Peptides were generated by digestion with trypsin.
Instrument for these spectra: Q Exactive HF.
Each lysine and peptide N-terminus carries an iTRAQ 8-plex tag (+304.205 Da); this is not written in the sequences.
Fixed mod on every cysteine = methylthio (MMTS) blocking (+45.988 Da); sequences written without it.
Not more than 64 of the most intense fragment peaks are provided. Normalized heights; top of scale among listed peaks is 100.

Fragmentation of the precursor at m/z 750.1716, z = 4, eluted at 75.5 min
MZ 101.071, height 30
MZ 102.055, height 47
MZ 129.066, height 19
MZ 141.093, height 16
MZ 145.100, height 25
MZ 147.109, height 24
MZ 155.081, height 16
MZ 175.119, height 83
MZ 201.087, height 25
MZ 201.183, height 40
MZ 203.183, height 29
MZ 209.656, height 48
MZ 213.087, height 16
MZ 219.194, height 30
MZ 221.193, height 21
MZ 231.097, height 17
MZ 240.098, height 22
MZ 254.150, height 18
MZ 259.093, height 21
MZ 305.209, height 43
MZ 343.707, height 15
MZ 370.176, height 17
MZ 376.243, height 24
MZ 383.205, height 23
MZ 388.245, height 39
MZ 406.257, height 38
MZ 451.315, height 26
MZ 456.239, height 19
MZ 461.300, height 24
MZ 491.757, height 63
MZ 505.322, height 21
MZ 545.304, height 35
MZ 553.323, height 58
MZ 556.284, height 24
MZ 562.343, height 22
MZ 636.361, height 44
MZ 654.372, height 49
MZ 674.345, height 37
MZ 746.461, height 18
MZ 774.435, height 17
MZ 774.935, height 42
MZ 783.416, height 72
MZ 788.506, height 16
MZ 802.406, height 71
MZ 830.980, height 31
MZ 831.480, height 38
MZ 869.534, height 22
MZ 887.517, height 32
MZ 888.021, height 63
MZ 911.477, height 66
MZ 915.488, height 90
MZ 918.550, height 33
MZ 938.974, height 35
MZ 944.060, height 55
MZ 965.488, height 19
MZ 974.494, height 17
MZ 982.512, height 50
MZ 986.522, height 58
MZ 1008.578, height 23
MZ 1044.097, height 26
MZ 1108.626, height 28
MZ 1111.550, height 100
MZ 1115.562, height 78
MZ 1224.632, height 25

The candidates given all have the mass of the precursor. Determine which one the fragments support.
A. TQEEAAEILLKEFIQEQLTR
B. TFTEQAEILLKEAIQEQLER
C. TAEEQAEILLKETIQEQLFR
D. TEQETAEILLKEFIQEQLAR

B. b and y ions matched: 2 for A, 21 for B, 2 for C and 2 for D.

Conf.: secure, 99%
Fragment ions: 101.07 -> imm. Q; 102.06 -> imm. E; 175.12 -> y1; 201.09 -> int(AE); 213.09 -> int(TE-H2O); 231.10 -> int(TE); 305.21 -> tag ion; 406.26 -> b1; 545.30 -> y4; 553.32 -> b2; 636.36 -> b3-H2O; 654.37 -> b3; 674.35 -> y5; 774.44 -> y10++; 783.42 -> b4; 802.41 -> y6; 830.98 -> y11++; 831.48 -> y11++ iso1; 887.52 -> y12++; 888.02 -> y12++ iso1; 911.48 -> b5; 915.49 -> y7; 944.06 -> y13++; 965.49 -> b6-NH3; 982.51 -> b6; 986.52 -> y8; 1008.58 -> y14++; 1044.10 -> y15++; 1111.55 -> b7; 1115.56 -> y9; 1224.63 -> b8